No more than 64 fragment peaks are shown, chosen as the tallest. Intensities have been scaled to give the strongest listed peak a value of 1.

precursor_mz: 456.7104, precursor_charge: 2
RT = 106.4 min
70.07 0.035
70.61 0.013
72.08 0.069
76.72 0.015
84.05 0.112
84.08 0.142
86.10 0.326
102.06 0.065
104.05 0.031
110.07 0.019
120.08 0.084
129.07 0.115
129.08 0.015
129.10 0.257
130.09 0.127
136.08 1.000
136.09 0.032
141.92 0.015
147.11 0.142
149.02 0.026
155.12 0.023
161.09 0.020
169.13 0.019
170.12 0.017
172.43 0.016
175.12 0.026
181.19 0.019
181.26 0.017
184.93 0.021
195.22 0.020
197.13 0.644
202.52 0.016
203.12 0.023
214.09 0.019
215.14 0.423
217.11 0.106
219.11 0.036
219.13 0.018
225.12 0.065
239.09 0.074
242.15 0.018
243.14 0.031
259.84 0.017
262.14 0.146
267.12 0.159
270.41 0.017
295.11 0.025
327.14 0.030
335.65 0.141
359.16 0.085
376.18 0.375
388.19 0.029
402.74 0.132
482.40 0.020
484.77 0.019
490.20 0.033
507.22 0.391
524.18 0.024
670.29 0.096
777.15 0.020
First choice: EIYMNDK
How sure: 98%
Precursor mass error: +0.4 ppm; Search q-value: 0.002; Species: Helicobacter pylori; Neutral mass: 911.406 Da
Annotation:
- imm E-H2O, 84.05
- imm K-NH3, 84.08
- imm L/I, 86.10
- a1, 102.06
- imm M, 104.05
- y1-H2O, 129.10
- y1-NH3, 130.09
- imm Y, 136.08
- y1, 147.11
- a2, 215.14
- b2-H2O, 225.12
- b2, 243.14
- y2, 262.14
- int YM-CO, 267.12
- int YM, 295.11
- y5-NH3 2+, 327.14
- y5 2+, 335.65
- y3-NH3, 359.16
- y3, 376.18
- b3-H2O, 388.19
- y4-NH3, 490.20
- y4, 507.22
- y5, 670.29

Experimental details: Conditions of this sample: organism: Helicobacter pylori. The proteins had been digested by trypsin.